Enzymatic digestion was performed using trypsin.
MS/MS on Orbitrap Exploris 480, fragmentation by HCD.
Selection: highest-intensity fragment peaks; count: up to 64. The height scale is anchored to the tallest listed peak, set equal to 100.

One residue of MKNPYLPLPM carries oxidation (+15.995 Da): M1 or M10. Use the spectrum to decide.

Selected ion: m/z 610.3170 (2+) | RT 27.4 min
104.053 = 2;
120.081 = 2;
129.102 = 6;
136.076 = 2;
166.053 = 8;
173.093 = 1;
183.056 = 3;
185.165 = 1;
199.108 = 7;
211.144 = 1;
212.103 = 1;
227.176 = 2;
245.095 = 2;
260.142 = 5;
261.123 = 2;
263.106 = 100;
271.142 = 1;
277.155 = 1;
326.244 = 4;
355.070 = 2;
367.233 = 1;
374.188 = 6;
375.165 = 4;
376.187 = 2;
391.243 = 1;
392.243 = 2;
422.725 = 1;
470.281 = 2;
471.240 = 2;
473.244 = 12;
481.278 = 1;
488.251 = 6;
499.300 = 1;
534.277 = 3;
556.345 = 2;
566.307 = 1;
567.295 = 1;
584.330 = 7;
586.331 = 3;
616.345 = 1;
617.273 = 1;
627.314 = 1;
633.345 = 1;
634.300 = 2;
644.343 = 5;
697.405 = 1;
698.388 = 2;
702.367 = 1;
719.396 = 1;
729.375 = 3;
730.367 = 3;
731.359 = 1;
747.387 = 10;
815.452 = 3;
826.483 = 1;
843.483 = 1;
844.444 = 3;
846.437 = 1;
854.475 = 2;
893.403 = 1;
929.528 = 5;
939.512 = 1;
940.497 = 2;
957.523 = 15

ion(s): y2 at 263.106, y4 at 473.244 and b8 at 957.523 | fits: M10 | does not fit: M1. Position of the modification: M10. Written out: MKNPYLPLPM(ox).

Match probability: 0.98
Ion assignments: 166.053 y1, 263.106 y2, 376.187 y3, 473.244 y4, 586.331 y5, 846.437 y7, 260.142 b2, 374.188 b3, 471.240 b4, 634.300 b5, 747.387 b6, 844.444 b7, 422.725 b7²⁺, 957.523 b8, 199.108 y2-CH4SO, 245.095 y2-H2O, 617.273 b5-NH3, 729.375 b6-H2O, 730.367 b6-NH3, 939.512 b8-H2O, 940.497 b8-NH3, 719.396 a6, 929.528 a8, 211.144 LP internal, 212.103 NP internal, 261.123 PY internal, 277.155 YL internal, 375.165 NPY internal, 488.251 NPYL internal, 104.053 immonium M, 136.076 immonium Y